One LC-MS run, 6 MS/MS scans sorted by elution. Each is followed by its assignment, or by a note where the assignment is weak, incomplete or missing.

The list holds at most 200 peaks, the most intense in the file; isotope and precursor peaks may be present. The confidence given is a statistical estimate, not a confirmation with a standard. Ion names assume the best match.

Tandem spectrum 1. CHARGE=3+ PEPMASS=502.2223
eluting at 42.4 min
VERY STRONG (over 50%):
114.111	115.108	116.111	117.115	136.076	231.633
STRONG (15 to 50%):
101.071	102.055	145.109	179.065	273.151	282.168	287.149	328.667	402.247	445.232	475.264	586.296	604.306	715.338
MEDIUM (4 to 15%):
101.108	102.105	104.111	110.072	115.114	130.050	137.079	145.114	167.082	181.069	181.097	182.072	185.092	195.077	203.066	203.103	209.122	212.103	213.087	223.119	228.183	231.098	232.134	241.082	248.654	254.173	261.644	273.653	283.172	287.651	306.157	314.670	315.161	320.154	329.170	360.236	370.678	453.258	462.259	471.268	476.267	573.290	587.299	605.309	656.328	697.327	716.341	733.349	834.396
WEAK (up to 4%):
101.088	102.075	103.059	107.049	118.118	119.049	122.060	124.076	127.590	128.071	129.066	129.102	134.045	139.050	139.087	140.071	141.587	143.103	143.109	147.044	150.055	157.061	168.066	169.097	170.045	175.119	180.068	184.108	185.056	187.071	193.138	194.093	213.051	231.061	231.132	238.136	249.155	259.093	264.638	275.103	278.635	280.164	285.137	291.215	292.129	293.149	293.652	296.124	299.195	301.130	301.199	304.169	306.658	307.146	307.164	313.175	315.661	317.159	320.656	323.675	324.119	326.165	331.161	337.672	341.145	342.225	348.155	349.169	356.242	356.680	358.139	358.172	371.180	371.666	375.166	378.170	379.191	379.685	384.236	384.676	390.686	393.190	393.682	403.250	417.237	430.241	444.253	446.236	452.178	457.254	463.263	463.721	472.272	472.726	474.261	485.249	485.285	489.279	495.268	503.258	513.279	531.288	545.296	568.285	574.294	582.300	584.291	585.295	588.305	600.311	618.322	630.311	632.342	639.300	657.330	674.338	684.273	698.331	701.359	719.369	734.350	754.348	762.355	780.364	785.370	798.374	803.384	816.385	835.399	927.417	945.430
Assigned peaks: [(134.05, "y1 +D"), (282.17, "b1 +(itraq4)-H"), (141.59, "b1(2+)"), (445.23, "b2 +Y"), (223.12, "b2(2+)"), (573.29, "b3 +Q"), (287.15, "b3(2+)"), (674.34, "b4 +T"), (337.67, "b4(2+)"), (803.38, "b5 +E"), (203.07, "y2-H3PO4"), (475.26, "y3-H3PO4"), (238.14, "y3-H3PO4(2+)"), (604.31, "y4-H3PO4"), (684.27, "y4-H2O"), (733.35, "y5-H3PO4"), (834.40, "y6-H3PO4"), (278.64, "b3-NH3(2+)"), (656.33, "b4-H2O"), (328.67, "b4-H2O(2+)"), (785.37, "b5-H2O"), (393.19, "b5-H2O(2+)"), (393.68, "b5-NH3(2+)"), (254.17, "a1"), (417.24, "a2"), (545.30, "a3"), (203.10, "int TE-CO"), (213.09, "int TE-H2O"), (231.10, "int TE"), (241.08, "int EE-H2O"), (259.09, "int EE"), (292.13, "int YQ"), (384.24, "int EK(itraq4)-H2O"), (402.25, "int EK(itraq4)"), (513.28, "int EEK(itraq4)-H2O"), (531.29, "int EEK(itraq4)"), (632.34, "int TEEK(itraq4)"), (101.07, "imm. Q"), (102.06, "imm. E"), (110.07, "imm. H"), (136.08, "imm. Y"), (145.11, "tag ion"), (114.11, "reporter"), (115.11, "reporter"), (115.11, "reporter"), (116.11, "reporter"), (117.12, "reporter"), (103.06, "imm. E+i"), (118.12, "reporter+i"), (137.08, "imm. Y+i"), (283.17, "b1+i"), (287.65, "b3(2+)+i"), (329.17, "b4-H2O(2+)+i"), (403.25, "int EK(itraq4)+i"), (446.24, "b2+i"), (476.27, "y3-H3PO4+i"), (574.29, "b3+i"), (605.31, "y4-H3PO4+i"), (657.33, "b4-H2O+i"), (734.35, "y5-H3PO4+i"), (835.40, "y6-H3PO4+i")]
Sequence: (itraq4)-HYQTEEK(itraq4)S(ph)D
Match probability: 0.99
Formula: C55[13C]6H94N15[15N]2O25P | Calculated monoisotopic mass: 1503.6486 Da | Error: -2.4 ppm | Intensity explained: 62% | Protein's organism: Mus musculus | Residues whose order the peaks leave open: E6-S8

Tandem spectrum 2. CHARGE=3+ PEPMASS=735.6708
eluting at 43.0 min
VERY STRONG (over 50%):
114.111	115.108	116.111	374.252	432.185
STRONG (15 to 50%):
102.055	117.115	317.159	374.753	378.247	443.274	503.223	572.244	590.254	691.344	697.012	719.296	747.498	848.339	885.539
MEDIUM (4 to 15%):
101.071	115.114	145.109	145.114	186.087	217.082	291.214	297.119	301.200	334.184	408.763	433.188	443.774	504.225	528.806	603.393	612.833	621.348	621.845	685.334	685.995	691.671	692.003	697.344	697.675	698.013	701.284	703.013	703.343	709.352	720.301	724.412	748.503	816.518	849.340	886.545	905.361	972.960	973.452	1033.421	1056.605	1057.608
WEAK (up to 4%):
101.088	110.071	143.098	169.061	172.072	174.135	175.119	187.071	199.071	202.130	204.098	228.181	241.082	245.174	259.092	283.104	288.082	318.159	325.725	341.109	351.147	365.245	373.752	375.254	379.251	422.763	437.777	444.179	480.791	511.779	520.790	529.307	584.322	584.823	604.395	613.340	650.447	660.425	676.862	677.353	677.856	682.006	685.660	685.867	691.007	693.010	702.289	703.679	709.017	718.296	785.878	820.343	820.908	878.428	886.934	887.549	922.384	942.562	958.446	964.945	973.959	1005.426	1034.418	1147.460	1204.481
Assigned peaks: [(291.21, "y1 +K(itraq4)"), (378.25, "y2 +S"), (650.45, "y3 +K(itraq4)"), (325.73, "y3(2+)"), (747.50, "y4 +P"), (374.25, "y4(2+)"), (202.13, "b1 +(itraq4)-G"), (317.16, "b2 +D"), (432.19, "b3 +D"), (503.22, "b4 +A"), (590.25, "b5 +S"), (719.30, "b6 +E"), (848.34, "b7 +E"), (905.36, "b8 +G"), (1033.42, "b9 +Q"), (1147.46, "b10 +N"), (1204.48, "b11 +G"), (365.25, "y4-H2O(2+)"), (816.52, "y5-H3PO4"), (408.76, "y5-H3PO4(2+)"), (480.79, "y7-H3PO4(2+)"), (572.24, "b5-H2O"), (701.28, "b6-H2O"), (174.14, "a1"), (820.34, "a7"), (1005.43, "a9"), (703.01, "precursor-H3PO4(3+)"), (172.07, "int NG"), (186.09, "int GQ"), (187.07, "int DA"), (199.07, "int SE-H2O"), (217.08, "int SE"), (241.08, "int EE-H2O"), (259.09, "int EE"), (101.07, "imm. Q"), (102.06, "imm. E"), (145.11, "tag ion"), (114.11, "reporter"), (115.11, "reporter"), (115.11, "reporter"), (116.11, "reporter"), (117.12, "reporter"), (318.16, "b2+i"), (374.75, "y4(2+)+i"), (375.25, "y4(2+)+2i"), (379.25, "y2+i"), (433.19, "b3+i"), (504.23, "b4+i"), (702.29, "b6-H2O+i"), (703.34, "precursor-H3PO4(3+)+i"), (703.68, "precursor-H3PO4(3+)+2i"), (720.30, "b6+i"), (748.50, "y4+i"), (849.34, "b7+i"), (1034.42, "b9+i")]
Sequence: (itraq4)-GDDASEEGQNGSS(ph)PK(itraq4)SK(itraq4)
Match probability: 0.98
Formula: C77[13C]9H142N24[15N]3O38P | Calculated monoisotopic mass: 2203.9960 Da | Error: -2.4 ppm | Intensity explained: 70% | Protein's organism: Mus musculus | Residues whose order the peaks leave open: S12-S13

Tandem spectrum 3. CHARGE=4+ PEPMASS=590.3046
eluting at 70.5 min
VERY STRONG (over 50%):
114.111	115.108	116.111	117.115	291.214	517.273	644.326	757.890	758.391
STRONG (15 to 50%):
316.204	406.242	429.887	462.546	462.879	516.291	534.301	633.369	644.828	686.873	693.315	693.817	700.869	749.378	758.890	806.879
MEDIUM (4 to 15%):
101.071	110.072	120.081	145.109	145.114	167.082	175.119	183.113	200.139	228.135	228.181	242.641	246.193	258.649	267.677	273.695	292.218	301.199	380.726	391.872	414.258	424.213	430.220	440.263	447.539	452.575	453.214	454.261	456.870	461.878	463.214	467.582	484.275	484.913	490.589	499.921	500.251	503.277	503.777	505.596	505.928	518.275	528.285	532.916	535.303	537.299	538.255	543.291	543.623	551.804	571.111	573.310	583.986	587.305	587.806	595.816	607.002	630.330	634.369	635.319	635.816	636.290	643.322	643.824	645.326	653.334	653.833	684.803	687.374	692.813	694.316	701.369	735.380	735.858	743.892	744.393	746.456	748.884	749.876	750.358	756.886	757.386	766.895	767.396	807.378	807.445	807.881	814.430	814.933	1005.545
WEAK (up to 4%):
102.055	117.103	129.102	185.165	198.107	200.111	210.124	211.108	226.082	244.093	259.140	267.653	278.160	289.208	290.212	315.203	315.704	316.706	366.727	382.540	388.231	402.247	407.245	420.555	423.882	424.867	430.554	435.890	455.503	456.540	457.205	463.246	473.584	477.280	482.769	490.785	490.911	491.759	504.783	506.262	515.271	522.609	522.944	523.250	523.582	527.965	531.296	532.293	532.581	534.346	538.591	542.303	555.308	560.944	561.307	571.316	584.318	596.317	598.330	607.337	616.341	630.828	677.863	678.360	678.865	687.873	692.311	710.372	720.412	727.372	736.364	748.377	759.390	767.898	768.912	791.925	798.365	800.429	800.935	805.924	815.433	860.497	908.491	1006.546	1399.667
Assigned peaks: [(291.21, "y1 +K(itraq4)"), (406.24, "y2 +D"), (534.30, "y3 +Q"), (267.65, "y3(2+)"), (633.37, "y4 +V"), (746.46, "y5 +L"), (860.50, "y6 +N"), (463.25, "b5(2+)"), (491.76, "b6(2+) +G"), (636.29, "b8(2+) +C(cam)E"), (693.32, "b9(2+) +N"), (462.55, "b9(3+)"), (806.88, "b11(2+) +LN"), (538.26, "b11(3+)"), (388.23, "y2-H2O"), (516.29, "y3-H2O"), (517.27, "y3-NH3"), (258.65, "y3-H2O(2+)"), (259.14, "y3-NH3(2+)"), (616.34, "y4-NH3"), (484.28, "b3-H3PO4"), (242.64, "b3-H3PO4(2+)"), (555.31, "b4-H3PO4"), (278.16, "b4-H3PO4(2+)"), (414.26, "b5-H3PO4(2+)"), (587.31, "b8-H3PO4(2+)"), (644.33, "b9-H3PO4(2+)"), (684.80, "b9-NH3(2+)"), (700.87, "b10-H3PO4(2+)"), (757.89, "b11-H3PO4(2+)"), (798.37, "b11-NH3(2+)"), (814.43, "b12-H3PO4(2+)"), (200.14, "int NL-CO"), (226.08, "int EN-H2O"), (228.14, "int NL"), (244.09, "int EN"), (101.07, "imm. Q"), (102.06, "imm. E"), (145.11, "tag ion"), (114.11, "reporter"), (115.11, "reporter"), (116.11, "reporter"), (117.10, "reporter"), (117.12, "reporter"), (292.22, "y1+i"), (407.25, "y2+i"), (462.88, "b9(3+)+i"), (463.21, "b9(3+)+2i"), (518.28, "y3-NH3+i"), (535.30, "y3+i"), (538.59, "b11(3+)+i"), (587.81, "b8-H3PO4(2+)+i"), (634.37, "y4+i"), (644.83, "b9-H3PO4(2+)+i"), (645.33, "b9-H3PO4(2+)+2i"), (693.82, "b9(2+)+i"), (694.32, "b9(2+)+2i"), (701.37, "b10-H3PO4(2+)+i"), (758.39, "b11-H3PO4(2+)+i"), (758.89, "b11-H3PO4(2+)+2i"), (759.39, "b11-H3PO4(2+)+3i"), (807.38, "b11(2+)+i"), (807.88, "b11(2+)+2i"), (814.93, "b12-H3PO4(2+)+i"), (815.43, "b12-H3PO4(2+)+2i")]
Sequence: (itraq4)-RNS(ph)AK(itraq4)GC(cam)ENLNLVQDK(itraq4)
Match probability: 0.99
Formula: C86[13C]9H165N29[15N]3O33PS | Calculated monoisotopic mass: 2357.1888 Da | Error: +0.2 ppm | Intensity explained: 65% | Protein's organism: Mus musculus | Residues whose order the peaks leave open: R1-K5, C7-E8

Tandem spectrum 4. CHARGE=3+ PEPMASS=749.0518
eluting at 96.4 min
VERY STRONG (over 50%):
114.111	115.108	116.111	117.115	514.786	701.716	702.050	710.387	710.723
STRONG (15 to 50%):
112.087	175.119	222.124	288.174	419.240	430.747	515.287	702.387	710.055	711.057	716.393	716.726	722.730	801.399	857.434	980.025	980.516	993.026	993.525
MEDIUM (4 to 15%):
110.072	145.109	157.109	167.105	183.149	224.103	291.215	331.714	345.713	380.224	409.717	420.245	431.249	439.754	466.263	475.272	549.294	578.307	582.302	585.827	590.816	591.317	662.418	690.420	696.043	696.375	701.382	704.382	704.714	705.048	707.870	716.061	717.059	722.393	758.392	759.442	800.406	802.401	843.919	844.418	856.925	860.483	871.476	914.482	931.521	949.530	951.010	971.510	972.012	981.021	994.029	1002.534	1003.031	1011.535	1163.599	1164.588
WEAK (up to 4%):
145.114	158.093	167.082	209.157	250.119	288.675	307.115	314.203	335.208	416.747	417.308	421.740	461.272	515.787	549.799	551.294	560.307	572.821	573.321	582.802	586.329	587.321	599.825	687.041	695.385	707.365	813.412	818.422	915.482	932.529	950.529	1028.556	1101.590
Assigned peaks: [(175.12, "y1 +R"), (419.24, "y3 +PF"), (288.17, "y4(2+) +R"), (704.38, "y5 +E"), (818.42, "y7 +GG"), (409.72, "y7(2+)"), (931.52, "y8 +L"), (466.26, "y8(2+)"), (1028.56, "y9 +P"), (514.79, "y9(2+)"), (417.31, "b1 +(itraq4)-K(itraq4)"), (209.16, "b1(2+)"), (690.42, "b3 +SW"), (345.71, "b3(2+)"), (439.75, "b5(2+) +ST"), (949.53, "b6 +A"), (475.27, "b6(2+)"), (157.11, "y1-H2O"), (158.09, "y1-NH3"), (800.41, "y7-H2O"), (801.40, "y7-NH3"), (914.48, "y8-NH3"), (1011.54, "y9-NH3"), (549.29, "y10-H3PO4(2+)"), (599.83, "y11-H3PO4(2+)"), (759.44, "b4-H2O"), (380.22, "b4-H2O(2+)"), (860.48, "b5-H2O"), (430.75, "b5-H2O(2+)"), (560.31, "b8-H3PO4(2+)"), (722.39, "b12-H3PO4(2+)"), (662.42, "a3"), (716.39, "precursor-H3PO4(3+)"), (112.09, "imm. R-NH3"), (145.11, "tag ion"), (114.11, "reporter"), (115.11, "reporter"), (116.11, "reporter"), (117.12, "reporter"), (288.68, "y4(2+)+i"), (420.25, "y3+i"), (431.25, "b5-H2O(2+)+i"), (515.29, "y9(2+)+i"), (515.79, "y9(2+)+2i"), (549.80, "y10-H3PO4(2+)+i"), (716.73, "precursor-H3PO4(3+)+i"), (717.06, "precursor-H3PO4(3+)+2i"), (802.40, "y7-NH3+i"), (915.48, "y8-NH3+i"), (932.53, "y8+i"), (950.53, "b6+i")]
Sequence: (itraq4)-K(itraq4)SWSTATS(ph)PLGGERPFR
Match probability: 0.98
Formula: C91[13C]6H154N27[15N]2O30P | Calculated monoisotopic mass: 2244.1296 Da | Error: +1.8 ppm | Intensity explained: 51% | Protein's organism: Mus musculus | Residues whose order the peaks leave open: S2-W3, S4-T5, T7-S8, P15-F16

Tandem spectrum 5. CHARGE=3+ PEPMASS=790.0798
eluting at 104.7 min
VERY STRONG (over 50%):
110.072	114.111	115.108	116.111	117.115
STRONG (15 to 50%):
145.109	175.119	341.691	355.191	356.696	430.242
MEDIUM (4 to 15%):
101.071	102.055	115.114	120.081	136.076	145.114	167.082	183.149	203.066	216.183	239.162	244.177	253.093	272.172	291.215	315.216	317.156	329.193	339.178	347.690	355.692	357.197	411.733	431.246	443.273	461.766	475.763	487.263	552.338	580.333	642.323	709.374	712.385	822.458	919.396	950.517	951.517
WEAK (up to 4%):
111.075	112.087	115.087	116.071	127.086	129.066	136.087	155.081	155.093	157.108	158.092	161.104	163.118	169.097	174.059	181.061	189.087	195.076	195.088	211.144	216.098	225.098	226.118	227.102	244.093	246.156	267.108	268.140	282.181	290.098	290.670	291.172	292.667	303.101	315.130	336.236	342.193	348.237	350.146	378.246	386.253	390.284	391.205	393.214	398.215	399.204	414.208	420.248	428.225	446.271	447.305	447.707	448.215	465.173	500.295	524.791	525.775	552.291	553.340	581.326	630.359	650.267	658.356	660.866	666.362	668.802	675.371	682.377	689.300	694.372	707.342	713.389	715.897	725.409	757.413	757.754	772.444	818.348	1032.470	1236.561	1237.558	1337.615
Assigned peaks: [(175.12, "y1 +R"), (244.18, "b1 +(itraq4)-V"), (315.22, "b2 +A"), (386.25, "b3 +A"), (443.27, "b4 +G"), (580.33, "b5 +H"), (290.67, "b5(2+)"), (709.37, "b6 +E"), (355.19, "b6(2+)"), (822.46, "b7 +L"), (411.73, "b7(2+)"), (950.52, "b8 +Q"), (475.76, "b8(2+)"), (157.11, "y1-H2O"), (158.09, "y1-NH3"), (428.23, "y4-H3PO4"), (292.67, "y5-H3PO4(2+)"), (712.39, "y6-H3PO4"), (356.70, "y6-H3PO4(2+)"), (414.21, "y7-H3PO4(2+)"), (660.87, "y12-H3PO4(2+)"), (216.18, "a1"), (552.34, "a5"), (282.18, "int PLA"), (101.07, "imm. Q"), (102.06, "imm. E"), (110.07, "imm. H"), (112.09, "imm. R-NH3"), (145.11, "tag ion"), (114.11, "reporter"), (115.11, "reporter"), (115.11, "reporter"), (116.11, "reporter"), (117.12, "reporter"), (111.08, "imm. H+i"), (355.69, "b6(2+)+i"), (357.20, "y6-H3PO4(2+)+i"), (553.34, "a5+i"), (713.39, "y6-H3PO4+i"), (951.52, "b8+i")]
Sequence: (itraq4)-VAAGHELQPLAIVDQRPSS(ph)R
Match probability: 0.75
Next best: (itraq4)-VAAGHELQPLAIVDQRPS(ph)SR (confidence 0.25)
Localization is not certain.
Protein's organism: Mus musculus

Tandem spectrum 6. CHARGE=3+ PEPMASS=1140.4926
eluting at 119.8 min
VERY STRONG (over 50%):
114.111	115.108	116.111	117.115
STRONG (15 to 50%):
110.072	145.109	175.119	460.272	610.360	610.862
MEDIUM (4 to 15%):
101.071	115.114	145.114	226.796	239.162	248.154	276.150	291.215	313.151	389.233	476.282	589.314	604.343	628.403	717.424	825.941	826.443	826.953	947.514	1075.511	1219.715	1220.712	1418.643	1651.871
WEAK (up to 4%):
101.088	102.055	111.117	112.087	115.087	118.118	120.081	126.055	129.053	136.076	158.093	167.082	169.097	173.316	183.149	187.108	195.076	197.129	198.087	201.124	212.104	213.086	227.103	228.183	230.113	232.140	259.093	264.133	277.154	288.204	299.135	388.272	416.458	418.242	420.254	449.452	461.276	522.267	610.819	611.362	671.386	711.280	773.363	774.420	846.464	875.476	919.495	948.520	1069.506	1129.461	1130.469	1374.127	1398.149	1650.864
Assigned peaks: [(175.12, "y1 +R"), (288.20, "y2 +L"), (476.28, "y4 +ST"), (604.34, "y5 +Q"), (717.42, "y6 +L"), (846.46, "y7 +E"), (947.51, "y8 +T"), (1219.72, "y9 +K(itraq4)"), (610.36, "y9(2+)"), (1650.86, "y13"), (825.94, "y13(2+)"), (875.48, "y14(2+) +V"), (276.15, "b1 +(itraq4)-M"), (389.23, "b2 +L"), (460.27, "b3 +A"), (589.31, "b4 +E"), (158.09, "y1-NH3"), (773.36, "b6-H3PO4"), (248.15, "a1"), (169.10, "int SV-H2O"), (187.11, "int SV"), (212.10, "int QT-H2O"), (230.11, "int QT"), (259.09, "int EE"), (101.07, "imm. Q"), (102.06, "imm. E"), (112.09, "imm. R-NH3"), (145.11, "tag ion"), (114.11, "reporter"), (115.11, "reporter"), (115.11, "reporter"), (116.11, "reporter"), (117.12, "reporter"), (118.12, "reporter+i"), (277.15, "b1+i"), (461.28, "b3+i"), (610.86, "y9(2+)+i"), (611.36, "y9(2+)+2i"), (826.44, "y13(2+)+i"), (826.95, "y13(2+)+2i"), (948.52, "y8+i"), (1220.71, "y9+i"), (1651.87, "y13+i")]
Sequence: (itraq4)-MLAES(ph)DDS(ph)GDEESVSQTDK(itraq4)TELQSTLR
Match probability: 0.65
Next best: (itraq4)-MLAES(ph)DDSGDEES(ph)VSQTDK(itraq4)TELQSTLR (confidence 0.25); (itraq4)-MLAESDDS(ph)GDEES(ph)VSQTDK(itraq4)TELQSTLR (confidence 0.05)
Localization is not certain.
Protein's organism: Mus musculus

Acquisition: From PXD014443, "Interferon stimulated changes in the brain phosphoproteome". Derived from Mus musculus. Experimental condition: material: primary astrocytes; extract: singly phosphorylated peptides; fraction: 2. Proteins were cut into peptides with trypsin. Mass spectrometer: Q Exactive.